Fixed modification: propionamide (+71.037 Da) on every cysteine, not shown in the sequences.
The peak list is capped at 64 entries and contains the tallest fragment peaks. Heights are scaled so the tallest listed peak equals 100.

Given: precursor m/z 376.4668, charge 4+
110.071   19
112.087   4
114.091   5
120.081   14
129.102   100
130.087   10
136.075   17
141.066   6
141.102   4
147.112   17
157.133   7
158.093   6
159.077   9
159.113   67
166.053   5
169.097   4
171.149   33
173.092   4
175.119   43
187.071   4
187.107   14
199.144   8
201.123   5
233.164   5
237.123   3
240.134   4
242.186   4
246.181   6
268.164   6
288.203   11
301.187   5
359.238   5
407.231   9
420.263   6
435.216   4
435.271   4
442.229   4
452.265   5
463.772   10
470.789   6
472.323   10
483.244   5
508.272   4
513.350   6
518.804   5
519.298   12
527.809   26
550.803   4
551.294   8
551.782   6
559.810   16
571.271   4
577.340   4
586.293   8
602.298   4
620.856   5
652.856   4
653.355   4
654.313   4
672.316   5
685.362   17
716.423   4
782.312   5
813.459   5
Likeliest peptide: VVSVNTSM(+15.99)RPLKR (90%)
Mods: oxidation on M8 | Theoretical neutral mass: 1501.8399 Da | Error: -1.2 ppm | Share of listed intensity explained: 27% | Measured neutral mass: 1501.838 Da | Order taken from the database: S3-V4, N5-T6, S7-R9, P10-K12
Ion assignments:
  175.119 y1
  513.350 y4
  452.265 y7++
  559.810 y9++
  652.856 y11++
  199.144 b2
  158.093 y1-NH3
  420.263 y7-CH4SO++
  527.809 y9-CH4SO++
  550.803 y9-H2O++
  551.294 y9-NH3++
  620.856 y11-CH4SO++
  268.164 b3-H2O
  171.149 a2
  112.087 immonium R-NH3
  653.355 y11++ iso1

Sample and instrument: Proteolysis was carried out with trypsin. The method of fragmentation was HCD.